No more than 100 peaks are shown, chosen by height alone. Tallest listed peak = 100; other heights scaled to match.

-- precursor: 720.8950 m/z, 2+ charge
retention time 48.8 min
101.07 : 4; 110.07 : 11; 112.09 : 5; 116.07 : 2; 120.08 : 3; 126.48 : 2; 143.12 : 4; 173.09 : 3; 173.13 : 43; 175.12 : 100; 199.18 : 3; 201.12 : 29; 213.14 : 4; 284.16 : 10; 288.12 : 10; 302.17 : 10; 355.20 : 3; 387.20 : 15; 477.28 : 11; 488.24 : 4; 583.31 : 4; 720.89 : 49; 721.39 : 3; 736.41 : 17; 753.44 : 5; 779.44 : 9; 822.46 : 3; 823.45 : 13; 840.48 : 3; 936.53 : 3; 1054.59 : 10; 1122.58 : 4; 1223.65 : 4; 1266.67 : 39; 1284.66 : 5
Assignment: SLTADLSPLRPDR
How sure: almost certain
PTMs: none
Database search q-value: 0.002
Neutral mass: 1439.775 Da
Stretches of unproven order: S1-L2, A4-D5, L6-S7, P8-R10, P11-D12
Peak identities: y1 175.12 | precursor²⁺ 720.89 | a2 173.13 | b12 1266.67 | b2 201.12 | y6-NH3 736.41 | y3 387.20 | y7-NH3 823.45 | y8²⁺ 477.28 | internal-TAD 288.12 | b3 302.17 | b10 1054.59 | b3-H2O 284.16 | immonium R-NH3 112.09 | y6 753.44 | y10-NH3 1122.58 | b5 488.24 | y11-NH3 1223.65 | b6-H2O 583.31 | internal-TA 173.09 | precursor²⁺ M+1 721.39 | b4-H2O 355.20 | y8-NH3 936.53 | y7-H2O 822.46

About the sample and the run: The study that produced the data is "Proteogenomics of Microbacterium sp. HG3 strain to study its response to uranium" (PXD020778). Species of origin: Microbacterium sp. Recorded for this sample: strain: HG3. The peptides result from digestion with trypsin. Instrument of acquisition: Q Exactive HF.